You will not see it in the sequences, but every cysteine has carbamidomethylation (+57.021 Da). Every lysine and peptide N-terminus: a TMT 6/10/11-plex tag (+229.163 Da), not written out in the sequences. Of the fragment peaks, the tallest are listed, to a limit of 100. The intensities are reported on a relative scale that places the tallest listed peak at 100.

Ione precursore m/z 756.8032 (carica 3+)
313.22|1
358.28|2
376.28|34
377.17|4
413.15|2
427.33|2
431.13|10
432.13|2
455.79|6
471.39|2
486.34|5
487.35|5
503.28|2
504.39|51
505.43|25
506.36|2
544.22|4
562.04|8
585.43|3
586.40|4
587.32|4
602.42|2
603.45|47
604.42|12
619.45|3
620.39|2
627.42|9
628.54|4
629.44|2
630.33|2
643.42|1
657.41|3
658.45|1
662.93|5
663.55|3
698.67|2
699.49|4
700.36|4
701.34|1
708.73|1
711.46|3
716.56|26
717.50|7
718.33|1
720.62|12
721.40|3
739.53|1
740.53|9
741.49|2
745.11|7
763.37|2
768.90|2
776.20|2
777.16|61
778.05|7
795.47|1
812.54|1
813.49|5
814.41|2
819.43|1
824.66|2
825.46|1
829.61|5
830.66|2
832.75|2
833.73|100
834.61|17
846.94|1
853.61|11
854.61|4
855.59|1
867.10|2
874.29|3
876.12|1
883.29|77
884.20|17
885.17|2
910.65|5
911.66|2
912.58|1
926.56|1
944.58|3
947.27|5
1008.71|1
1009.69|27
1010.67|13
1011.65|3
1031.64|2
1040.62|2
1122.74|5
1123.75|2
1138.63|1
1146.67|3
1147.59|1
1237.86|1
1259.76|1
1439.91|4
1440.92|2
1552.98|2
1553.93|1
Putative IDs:
- QIGVLLGVLDSDIIVQK - 99%
Modifications: only the fixed ones | Molecular formula: C98[13C]8H184N22[15N]2O29 | Monoisotopic mass: 2267.3870 Da | Error: +0.3 ppm | Bond coverage: 13 of 16 | Source protein: Dyslexia-associated protein KIAA0319-like protein (KIAA0319L, Q8IZA0) | Residues: 814-830 | Observed mass: 2267.388 Da
Ion assignments:
mz,ion
376.28,y1
377.17,y1 M+1
486.34,y2-H2O
504.39,y2
562.04,b9++
585.43,y3-H2O
586.40,y3-NH3
603.45,y3
604.42,y3 M+1
619.45,b10++
627.42,b4
628.54,b4 M+1
662.93,b11++
711.46,b12-H2O++
716.56,y4
717.50,y4 M+1
720.62,b12++
740.53,b5
741.49,b5 M+1
777.16,b13++
824.66,b14-H2O++
829.61,y5
830.66,y5 M+1
833.73,b14++
853.61,b6
854.61,b6 M+1
883.29,b15++
910.65,b7
911.66,b7 M+1
944.58,y6
1009.69,b8
1010.67,b8 M+1
1122.74,b9
1123.75,b9 M+1
1146.67,y8
1147.59,y8 M+1
1259.76,y9
1439.91,b12
1440.92,b12 M+1
1552.98,b13
1553.93,b13 M+1

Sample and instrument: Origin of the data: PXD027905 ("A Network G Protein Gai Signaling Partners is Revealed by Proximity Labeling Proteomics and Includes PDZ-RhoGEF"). The biological material was derived from Homo sapiens. The proteins underwent trypsin digestion. Recorded with CID fragmentation (instrument: Orbitrap Fusion). Fragment tolerance: 0.5 m/z.